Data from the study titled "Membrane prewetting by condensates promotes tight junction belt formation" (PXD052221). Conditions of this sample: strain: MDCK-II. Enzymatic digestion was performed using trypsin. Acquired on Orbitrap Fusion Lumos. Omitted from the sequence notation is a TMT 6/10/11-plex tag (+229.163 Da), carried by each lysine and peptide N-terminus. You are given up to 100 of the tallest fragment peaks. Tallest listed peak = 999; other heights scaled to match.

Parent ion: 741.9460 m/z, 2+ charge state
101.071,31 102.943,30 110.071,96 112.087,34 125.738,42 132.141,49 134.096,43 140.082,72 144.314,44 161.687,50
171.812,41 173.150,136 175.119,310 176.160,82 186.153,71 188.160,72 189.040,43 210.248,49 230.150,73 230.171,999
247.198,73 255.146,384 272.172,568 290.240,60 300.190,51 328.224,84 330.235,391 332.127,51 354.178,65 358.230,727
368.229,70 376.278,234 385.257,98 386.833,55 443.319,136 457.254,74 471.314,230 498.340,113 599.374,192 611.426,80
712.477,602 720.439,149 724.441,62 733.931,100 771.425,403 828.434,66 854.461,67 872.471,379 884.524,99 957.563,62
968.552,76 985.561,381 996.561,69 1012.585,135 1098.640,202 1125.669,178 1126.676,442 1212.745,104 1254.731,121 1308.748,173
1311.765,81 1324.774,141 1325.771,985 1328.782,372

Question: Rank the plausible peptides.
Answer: QLQGDTLIIPR
Certainty: very strong

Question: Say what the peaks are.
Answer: 101.071 -> imm(Q), 112.087 -> imm(R-NH3), 175.119 -> y1, 230.171 -> cleaved tag, 255.146 -> y2-NH3, 272.172 -> y2, 328.224 -> internal TLI, 330.235 -> a1, 358.230 -> b1, 368.229 -> y3-NH3, 385.257 -> y3, 443.319 -> a2, 471.314 -> b2, 498.340 -> y4, 599.374 -> b3, 611.426 -> y5, 712.477 -> y6, 771.425 -> b5, 854.461 -> b6-H2O, 872.471 -> b6, 884.524 -> y8, 957.563 -> a7, 985.561 -> b7, 1012.585 -> y9, 1098.640 -> b8, 1125.669 -> y10

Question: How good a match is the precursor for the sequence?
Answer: Theoretical m/z 741.9457; mass error +0.4 ppm.